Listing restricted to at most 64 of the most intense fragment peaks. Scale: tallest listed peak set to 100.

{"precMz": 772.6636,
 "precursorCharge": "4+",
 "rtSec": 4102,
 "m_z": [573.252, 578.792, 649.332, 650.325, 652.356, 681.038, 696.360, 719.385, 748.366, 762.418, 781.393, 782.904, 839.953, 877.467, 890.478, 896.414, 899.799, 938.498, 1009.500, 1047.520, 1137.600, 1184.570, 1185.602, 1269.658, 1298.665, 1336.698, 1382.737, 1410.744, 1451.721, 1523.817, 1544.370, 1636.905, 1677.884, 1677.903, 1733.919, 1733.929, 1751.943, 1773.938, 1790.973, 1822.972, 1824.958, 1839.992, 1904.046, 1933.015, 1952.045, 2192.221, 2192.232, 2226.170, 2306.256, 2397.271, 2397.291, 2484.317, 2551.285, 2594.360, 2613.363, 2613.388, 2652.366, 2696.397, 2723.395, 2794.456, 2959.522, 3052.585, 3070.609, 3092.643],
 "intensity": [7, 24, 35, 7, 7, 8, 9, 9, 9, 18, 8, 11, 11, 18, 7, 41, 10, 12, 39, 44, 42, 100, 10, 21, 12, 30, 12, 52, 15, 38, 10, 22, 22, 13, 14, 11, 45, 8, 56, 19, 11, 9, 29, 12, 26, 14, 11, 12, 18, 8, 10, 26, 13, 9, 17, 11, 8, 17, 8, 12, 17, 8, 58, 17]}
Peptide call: KFAQESGLADHIILLDAQKLDENFFPK, probability 0.99
PTMs: none
Bonds covered: 20 of 26
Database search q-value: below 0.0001
Order not shown by the fragments: F2-Q4, L8-A9, N23-F24, F25-K27
Annotation:
ion	m/z
b11	1184.570
y15	1790.973
b13	1410.744
b16	1751.943
b10	1047.520
y9	1137.600
y7	896.414
y8	1009.500
b14	1523.817
b12²⁺	649.332
y11	1336.698
y16	1904.046
y22	2484.317
y14	1677.884
b15	1636.905
b17	1822.972
b14²⁺	762.418
y23	2613.363
y26	2959.522
y12	1451.721
b16-H2O	1733.919
b20	2192.221
y25-H2O	2794.456
y23-NH3²⁺	1298.665
a13	1382.737
b18-H2O	1933.015
y13²⁺	782.904
b24³⁺	899.799
b7	748.366
y18³⁺	719.385
y21	2397.271
y24-H2O	2723.395
y17³⁺	681.038
y15-NH3	1773.938
y6	781.393
y5	652.356

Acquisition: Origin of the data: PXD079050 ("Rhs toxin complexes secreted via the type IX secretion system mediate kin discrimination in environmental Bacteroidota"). This sample is of Chryseobacterium nematophagum origin. The sample: material: culture supernatant (secreted proteins); time: overnight culture; extract: TCA precipitation. Digested with trypsin. The experiment used timsTOF HT as its mass spectrometer.